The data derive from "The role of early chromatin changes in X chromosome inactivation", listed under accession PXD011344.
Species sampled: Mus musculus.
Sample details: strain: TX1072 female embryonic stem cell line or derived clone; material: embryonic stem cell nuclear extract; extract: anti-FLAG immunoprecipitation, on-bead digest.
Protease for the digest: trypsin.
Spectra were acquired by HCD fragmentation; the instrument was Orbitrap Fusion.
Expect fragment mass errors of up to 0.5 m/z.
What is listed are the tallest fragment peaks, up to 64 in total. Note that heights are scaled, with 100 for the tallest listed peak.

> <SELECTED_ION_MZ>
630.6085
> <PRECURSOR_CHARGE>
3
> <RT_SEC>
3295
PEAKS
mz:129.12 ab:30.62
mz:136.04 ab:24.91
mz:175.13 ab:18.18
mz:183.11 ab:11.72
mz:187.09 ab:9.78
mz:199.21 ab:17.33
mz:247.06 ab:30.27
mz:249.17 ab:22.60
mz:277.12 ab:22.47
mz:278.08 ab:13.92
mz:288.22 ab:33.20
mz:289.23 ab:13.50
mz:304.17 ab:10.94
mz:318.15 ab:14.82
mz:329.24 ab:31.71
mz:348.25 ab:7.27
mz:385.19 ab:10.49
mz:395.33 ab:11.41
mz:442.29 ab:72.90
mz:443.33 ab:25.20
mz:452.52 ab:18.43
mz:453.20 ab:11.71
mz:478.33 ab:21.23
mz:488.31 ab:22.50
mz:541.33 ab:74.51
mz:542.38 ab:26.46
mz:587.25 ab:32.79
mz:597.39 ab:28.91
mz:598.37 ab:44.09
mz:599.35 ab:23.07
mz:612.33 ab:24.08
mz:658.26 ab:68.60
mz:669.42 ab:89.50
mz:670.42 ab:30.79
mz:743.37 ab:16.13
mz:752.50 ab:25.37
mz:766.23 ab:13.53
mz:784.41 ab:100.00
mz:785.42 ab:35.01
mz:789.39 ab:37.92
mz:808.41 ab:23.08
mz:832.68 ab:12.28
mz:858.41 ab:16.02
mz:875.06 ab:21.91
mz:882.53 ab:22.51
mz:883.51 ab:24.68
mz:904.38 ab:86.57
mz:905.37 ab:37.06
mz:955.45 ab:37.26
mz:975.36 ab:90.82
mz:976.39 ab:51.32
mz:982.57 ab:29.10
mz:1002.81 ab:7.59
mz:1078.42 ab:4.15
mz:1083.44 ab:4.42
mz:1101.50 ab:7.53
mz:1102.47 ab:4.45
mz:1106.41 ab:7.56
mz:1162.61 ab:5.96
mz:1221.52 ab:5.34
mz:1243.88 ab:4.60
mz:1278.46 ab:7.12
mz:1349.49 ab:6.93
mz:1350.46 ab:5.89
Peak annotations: 175.13 [y1 +R], 329.24 [y3 +D(-h2o)G], 442.29 [y4 +L], 541.33 [y5 +V], 612.33 [y6 +A], 669.42 [y7 +G], 784.41 [y8 +D], 1101.50 [y11 +DAM], 587.25 [b5], 658.26 [b6 +A], 789.39 [b7 +M], 395.33 [b7 2+], 904.38 [b8 +D], 975.36 [b9 +A], 488.31 [b9 2+], 1106.41 [b10 +M], 1221.52 [b11 +D], 1278.46 [b12 +G], 1349.49 [b13 +A], 1083.44 [y11-H2O], 129.12 [a1], 1078.42 [a10], 858.41 [b17 2+ or y17-H2O 2+], 443.33 [y4 isotope], 542.38 [y5 isotope], 670.42 [y7 isotope], 785.42 [y8 isotope], 905.37 [b8 isotope], 976.39 [b9 isotope], 1102.47 [y11 isotope], 1350.46 [b13 isotope]
Peptide: RDAEDAMDAMDGAVLD(-h2o)GR
Confidence in the match: probable, 85%
Other candidates: none of these [outside chance, 15%]
PTMs: dehydration on D16; Precursor error: -0.4 ppm; Backbone bonds with an ion: 12 of 17; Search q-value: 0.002; Organism: Mus musculus; Neutral mass: 1888.804 Da; Order not shown by the fragments: R1-D5, D16-G17